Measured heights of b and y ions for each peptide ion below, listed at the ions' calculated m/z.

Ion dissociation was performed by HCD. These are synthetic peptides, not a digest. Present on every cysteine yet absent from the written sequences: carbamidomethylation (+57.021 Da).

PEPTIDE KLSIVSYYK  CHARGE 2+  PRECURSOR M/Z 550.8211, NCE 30
  859.4560  1000 y7
  972.5400  540 y8
  560.2715  213 y4
  659.3399  191 y5
  310.1761  179 y2
  147.1128  163 y1
  242.1863  134 b2
  772.4240  113 y6
  791.4662  99 b7
  473.2395  89 y3
  954.5295  69 b8
  541.3708  34 b5
  329.2183  33 b3
  628.4028  31 b6
  442.3024  24 b4

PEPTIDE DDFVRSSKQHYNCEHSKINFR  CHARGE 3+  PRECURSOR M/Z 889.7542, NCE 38
  175.1190  1000 y1
  764.4413  696 y6
  901.5002  533 y7
  677.4093  298 y5
  600.7914  253 b10(2+)
  436.2303  244 y3
  1304.6165  218 y10
  378.1296  205 b3
  1190.5735  205 y9
  1030.5428  202 y8
  549.3143  187 y4
  1063.5167  177 b9
  935.4581  153 b8
  807.3632  149 b7
  231.0612  146 b2
  1467.6798  110 y11
  322.1874  106 y2
  652.8118  93 y10(2+)
  734.3435  86 y11(2+)

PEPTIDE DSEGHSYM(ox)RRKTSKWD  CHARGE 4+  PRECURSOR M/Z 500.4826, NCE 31
  556.6072  1000 y13(3+)
  599.6214  912 y14(3+)
  628.6321  324 y15(3+)
  203.0663  238 b2
  537.6000  160 y12(3+)
  622.6285  96 b15(3+)
  320.1241  96 y2
  491.9138  75 y11(3+)
  134.0448  73 y1
  560.6021  61 b14(3+)
  737.3670  40 y11(2+)
  448.2191  19 y3
  332.1089  15 b3
  840.3995  12 b14(2+)
  359.5368  9 y8(3+)

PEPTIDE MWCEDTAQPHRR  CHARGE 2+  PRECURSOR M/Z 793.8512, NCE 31
  433.2412  1000 y7(2+)
  175.1190  291 y1
  490.7547  198 y8(2+)
  1412.5834  190 b11
  318.1271  148 b2
  635.2913  118 y10(2+)
  865.4751  115 y7
  728.3309  115 y11(2+)
  478.1577  106 b3
  565.3317  105 y4
  1022.3706  66 b8
  555.2759  59 y9(2+)
  1269.5753  53 y10

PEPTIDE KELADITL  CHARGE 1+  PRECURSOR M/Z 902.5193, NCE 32
  557.2930  1000 b5
  670.3770  879 b6
  442.2660  368 b4
  771.4247  364 b7
  371.2289  351 b3
  258.1448  226 b2
  233.1496  76 y2
  645.3818  37 y6
  346.2336  22 y3

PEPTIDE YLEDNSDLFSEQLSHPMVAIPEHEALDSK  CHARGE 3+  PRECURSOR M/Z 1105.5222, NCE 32
  1025.4899  1000 y9
  277.1547  739 b2
  1536.7727  418 y14
  533.2930  295 y5
  234.1448  211 y2
  406.1973  195 b3
  662.3356  183 y6
  1109.5441  171 y20(2+)
  799.3945  139 y7
  521.2242  132 b4
  1209.6110  121 y11
  1340.6498  107 y24(2+)
  349.1718  104 y3
  147.1128  88 y1

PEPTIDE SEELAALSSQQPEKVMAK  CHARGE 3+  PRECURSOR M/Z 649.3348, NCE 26
  744.3979  1000 y14(2+)
  865.4613  791 y16(2+)
  708.8794  784 y13(2+)
  800.9400  581 y15(2+)
  217.0819  533 b2
  673.3608  478 y12(2+)
  616.8188  419 y11(2+)
  346.1245  412 b3
  802.4492  161 y7
  459.2086  140 b4
  573.3028  110 y10(2+)
  147.1128  82 y1
  530.2457  58 b5
  601.2828  49 b6
  930.5077  47 y8
  1232.6304  47 y11
  349.1904  45 y3
  218.1499  43 y2
  1058.5663  24 y9
  1145.5983  21 y10

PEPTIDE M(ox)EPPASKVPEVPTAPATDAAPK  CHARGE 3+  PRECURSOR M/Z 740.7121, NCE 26
  520.2745  1000 y11(2+)
  972.5255  848 y20(2+)
  1039.5419  828 y11
  770.4043  682 y8
  1181.5870  341 b11
  277.0853  319 b2
  841.4414  177 y9
  385.7058  170 y8(2+)
  591.2972  169 b11(2+)
  856.4233  142 b8
  942.4891  135 y10
  1364.7056  124 y14
  541.7630  123 b10(2+)
  244.1656  122 y2
  923.9991  116 y19(2+)
  1082.5187  77 b10
  386.2398  64 y4
  374.1380  63 b3
  682.8564  59 y14(2+)
  569.8088  57 y12(2+)
  725.8660  44 b14(2+)
  602.3144  34 y6
  629.2599  33 b6
  421.2243  33 y9(2+)
  673.3515  32 y7
  1138.6102  32 y12
  1450.7246  29 b14
  428.7153  26 b8(2+)
  542.2279  25 b5
  839.9542  23 y17(2+)
  690.3474  22 b13(2+)
  875.4727  19 y18(2+)
  953.4667  17 b19(2+)
  953.4761  17 b9
  477.2417  17 b9(2+)
  315.2027  17 y3
  639.8235  17 b12(2+)
  147.1128  15 y1
  471.1908  14 b4
  1267.6528  14 y13
  501.2667  14 y5
  757.3549  13 b7
  634.3301  12 y13(2+)

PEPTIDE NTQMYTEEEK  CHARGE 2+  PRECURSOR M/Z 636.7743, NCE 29
  929.3921  1000 y7
  798.3516  732 y6
  1057.4507  408 y8
  635.2883  396 y5
  216.0979  284 b2
  344.1565  218 b3
  276.1554  155 y2
  534.2406  132 y4
  147.1128  115 y1
  405.1980  100 y3
  475.1969  64 b4
  399.6794  36 y6(2+)
  579.7528  31 y9(2+)
  529.2289  23 y8(2+)

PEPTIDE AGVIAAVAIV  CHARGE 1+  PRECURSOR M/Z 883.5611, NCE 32
  483.2926  1000 b6
  582.3610  572 b7
  412.2554  530 b5
  653.3981  490 b8
  341.2183  219 b4
  228.1343  182 b3
  766.4822  35 b9
  231.1703  29 y2
  302.2074  11 y3

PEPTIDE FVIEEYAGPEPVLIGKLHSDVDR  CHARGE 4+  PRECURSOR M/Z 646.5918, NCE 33
  724.9146  1000 y13(2+)
  626.8541  518 y11(2+)
  247.1441  473 b2
  483.6122  368 y13(3+)
  866.4730  347 y16(2+)
  570.3120  258 y10(2+)
  175.1190  207 y1
  513.7700  190 y9(2+)
  837.9623  185 y15(2+)
  901.9916  173 y17(2+)
  728.3322  172 y6
  676.3882  158 y12(2+)
  1026.5327  151 y9
  591.2733  142 y5
  841.4163  138 y7
  577.9844  129 y16(3+)
  558.9773  127 y15(3+)
  389.2143  117 y3
  618.3134  95 b5
  909.4352  87 b8
  360.2282  80 b3
  983.5233  76 y18(2+)
  789.4359  76 y14(2+)
  781.3767  71 b6
  1139.6167  68 y10
  489.2708  56 b4
  969.5112  52 y8
  1048.0446  44 y19(2+)
  601.6635  40 y17(3+)
  1252.7008  39 y11
  504.2412  34 y4
  1135.5306  27 b10
  656.0179  26 y18(3+)
  732.3843  26 b20(3+)
  1448.8220  25 y13
  364.6697  24 y6(2+)
  765.4071  24 b21(3+)
  485.2592  22 y8(2+)
  290.1459  14 y2

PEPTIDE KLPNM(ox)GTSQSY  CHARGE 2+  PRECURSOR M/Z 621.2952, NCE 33
  182.0812  1000 y1
  269.1132  935 y2
  973.4772  298 b9
  242.1863  252 b2
  758.3865  190 b7
  845.4186  175 b8
  1000.4041  131 y9
  1060.5092  87 b10
  530.7582  79 b10(2+)
  379.6969  71 b7(2+)
  657.3389  51 b6
  600.3174  43 b5
  453.2820  40 b4
  423.2129  37 b8(2+)
  397.1718  31 y3
  339.2391  19 b3
  487.2422  19 b9(2+)
  484.2038  17 y4
  789.3083  15 y7
  585.2515  14 y5
  329.1731  12 b6(2+)
  300.6623  9 b5(2+)
  642.2729  8 y6

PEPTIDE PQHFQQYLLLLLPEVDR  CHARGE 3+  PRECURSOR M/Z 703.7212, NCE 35
  615.3097  1000 y5
  521.7589  453 b8(2+)
  465.2169  395 b7(2+)
  728.3937  347 y6
  578.3009  336 b9(2+)
  841.4778  301 y7
  175.1190  219 y1
  1042.5105  192 b8
  954.5618  180 y8
  308.1585  166 y5(2+)
  1155.5946  142 b9
  383.6852  135 b6(2+)
  929.4265  123 b7
  766.3631  106 b6
  1067.6459  100 y9
  389.2143  97 y3
  638.3045  69 b5
  1268.6786  64 b10
  518.2569  49 y4
  226.1186  45 b2
  634.8430  44 b10(2+)
  510.2459  43 b4
  363.1775  40 b3
  364.7005  18 y6(2+)
  1381.7627  17 b11
  290.1459  17 y2